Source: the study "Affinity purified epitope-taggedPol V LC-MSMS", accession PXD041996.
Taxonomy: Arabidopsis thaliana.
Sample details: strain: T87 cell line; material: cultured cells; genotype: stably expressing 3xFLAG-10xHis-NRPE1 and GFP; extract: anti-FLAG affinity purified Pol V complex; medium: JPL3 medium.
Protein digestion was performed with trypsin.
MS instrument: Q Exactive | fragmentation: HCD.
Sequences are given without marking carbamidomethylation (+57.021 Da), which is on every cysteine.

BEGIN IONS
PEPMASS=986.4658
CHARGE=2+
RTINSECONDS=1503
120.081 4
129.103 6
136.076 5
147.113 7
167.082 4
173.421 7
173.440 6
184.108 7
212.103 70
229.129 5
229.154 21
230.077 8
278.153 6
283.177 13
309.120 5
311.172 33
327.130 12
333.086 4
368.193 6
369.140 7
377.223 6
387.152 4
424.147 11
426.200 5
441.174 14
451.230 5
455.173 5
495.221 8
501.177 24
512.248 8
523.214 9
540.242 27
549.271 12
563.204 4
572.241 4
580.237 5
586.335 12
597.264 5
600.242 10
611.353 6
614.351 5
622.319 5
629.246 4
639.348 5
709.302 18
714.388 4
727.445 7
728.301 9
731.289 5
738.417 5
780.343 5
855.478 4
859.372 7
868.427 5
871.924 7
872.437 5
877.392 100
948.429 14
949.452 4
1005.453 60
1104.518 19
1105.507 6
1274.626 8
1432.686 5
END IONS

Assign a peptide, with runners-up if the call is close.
{"NDPNVGTGLVGAPACGDVMK": 0.99}

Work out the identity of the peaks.
129.103: y1-H2O | 147.113: y1 | 184.108: int PN-CO | 212.103: int PN | 230.077: b2 | 278.153: y2 | 309.120: b3-H2O | 311.172: int PNV | 327.130: b3 | 333.086: int CGD | 368.193: int PNVG | 377.223: y3 | 424.147: b4-NH3 | 426.200: int DPNV | 441.174: b4 | 501.177: int PACGD | 512.248: a5 | 523.214: b5-NH3 | 540.242: b5 | 549.271: y5 | 580.237: b6-NH3 | 597.264: b6 | 600.242: int PACGDV | 709.302: y6 | 780.343: y7 | 877.392: y8 | 948.429: y9 | 1005.453: y10 | 1104.518: y11 | 1274.626: y13 | 1432.686: y15

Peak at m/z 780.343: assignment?
The peak at m/z 780.343 belongs to y7, i.e. the last 7 residues (ACGDVMK), charge 1+.

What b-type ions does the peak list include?
b2, b3, b4, b5 and b6.